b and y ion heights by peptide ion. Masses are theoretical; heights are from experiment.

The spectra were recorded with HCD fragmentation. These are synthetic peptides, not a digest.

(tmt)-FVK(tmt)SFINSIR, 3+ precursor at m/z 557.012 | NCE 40
175.119, 999 = y1+
288.203, 71 = y2+
377.239, 285 = b1+
417.286, 143 = b3++
460.802, 214 = b4++
476.307, 143 = b2+
489.278, 71 = y4+
534.336, 571 = b5++
590.878, 285 = b6++
597.364, 71 = y8++
602.362, 71 = y5+
646.898, 143 = y9++
647.900, 500 = b7++
691.416, 285 = b8++
747.958, 143 = b9++
749.430, 143 = y6+
836.462, 71 = y7+

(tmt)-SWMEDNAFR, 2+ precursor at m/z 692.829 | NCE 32
175.119, 579 = y1+
317.202, 320 = b1+
322.187, 70 = y2+
393.224, 60 = y3+
503.282, 190 = b2+
507.267, 999 = y4+
622.294, 190 = y5+
634.322, 290 = b3+
751.337, 70 = y6+
763.365, 260 = b4+
878.392, 979 = b5+
882.377, 190 = y7+
992.435, 360 = b6+
1063.472, 400 = b7+
1068.457, 280 = y8+
1210.540, 180 = b8+

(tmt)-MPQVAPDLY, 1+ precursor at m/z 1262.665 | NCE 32
295.165, 30 = y2+
361.211, 819 = b1+
458.263, 70 = b2+
507.245, 210 = y4+
578.282, 100 = y5+
586.322, 749 = b3+
677.350, 10 = y6+
685.390, 999 = b4+
756.428, 939 = b5+
853.480, 10 = b6+
902.462, 150 = y8+
968.507, 300 = b7+
1081.591, 80 = b8+

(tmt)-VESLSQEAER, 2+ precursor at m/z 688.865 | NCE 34
175.119, 999 = y1+
329.239, 599 = b1+
375.199, 400 = y3+
458.281, 400 = b2+
545.313, 200 = b3+
658.397, 400 = b4+
745.429, 200 = b5+
919.448, 200 = y8+
1002.531, 200 = b7+
1048.491, 200 = y9+

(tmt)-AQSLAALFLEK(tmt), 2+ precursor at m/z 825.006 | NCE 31
376.276, 39 = y1+
618.402, 20 = y3+
629.382, 999 = b4+
765.471, 20 = y4+
949.592, 20 = y6+
1020.629, 20 = y7+

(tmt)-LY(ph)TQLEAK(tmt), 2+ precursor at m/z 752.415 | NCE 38
343.254, 739 = b1+
376.276, 809 = y1+
447.313, 999 = y2+
576.355, 559 = y3+
586.284, 350 = b2+
687.332, 160 = b3+
689.440, 470 = y4+
815.390, 509 = b4+
817.498, 180 = y5+
918.546, 310 = y6+
928.474, 300 = b5+
1057.517, 509 = b6+
1128.554, 210 = b7+
1161.575, 200 = y7+

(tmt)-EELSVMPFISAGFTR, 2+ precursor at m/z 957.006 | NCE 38
175.119, 390 = y1+
276.167, 60 = y2+
359.213, 609 = b1+
423.235, 30 = y3+
480.257, 110 = y4+
488.255, 999 = b2+
498.269, 40 = y9++
551.294, 100 = y5+
563.789, 20 = y10++
601.339, 460 = b3+
638.326, 200 = y6+
688.371, 899 = b4+
751.410, 90 = y7+
787.440, 769 = b5+
898.478, 50 = y8+
918.480, 849 = b6+
995.531, 649 = y9+
1126.571, 390 = y10+
1162.602, 150 = b8+
1225.640, 170 = y11+
1275.686, 30 = b9+
1312.672, 360 = y12+
1425.756, 220 = y13+
1554.798, 150 = y14+